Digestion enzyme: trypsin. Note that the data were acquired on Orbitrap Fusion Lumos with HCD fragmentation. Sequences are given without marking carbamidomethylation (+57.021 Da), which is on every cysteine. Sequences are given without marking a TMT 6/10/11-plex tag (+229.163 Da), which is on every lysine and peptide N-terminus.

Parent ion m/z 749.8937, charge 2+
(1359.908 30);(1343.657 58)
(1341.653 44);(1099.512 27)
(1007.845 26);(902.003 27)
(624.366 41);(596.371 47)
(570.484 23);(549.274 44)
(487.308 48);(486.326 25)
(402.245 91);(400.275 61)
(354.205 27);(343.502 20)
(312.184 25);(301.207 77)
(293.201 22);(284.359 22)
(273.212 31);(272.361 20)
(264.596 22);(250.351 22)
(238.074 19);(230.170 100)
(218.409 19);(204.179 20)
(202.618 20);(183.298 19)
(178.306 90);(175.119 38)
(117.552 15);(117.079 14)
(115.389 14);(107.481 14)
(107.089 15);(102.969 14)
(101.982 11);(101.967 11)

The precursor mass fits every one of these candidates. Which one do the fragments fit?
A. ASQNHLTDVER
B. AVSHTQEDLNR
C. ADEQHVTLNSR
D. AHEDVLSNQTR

B (AVSHTQEDLNR).

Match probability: 0.99
Explained peaks: y1 at 175.119; cleaved tag at 230.170; a1 at 273.212; b1 at 301.207; b5-H2O++ at 354.205; b2 at 400.275; y3 at 402.245; b3 at 487.308; b8++ at 549.274; a4 at 596.371; b4 at 624.366; y9 at 1099.512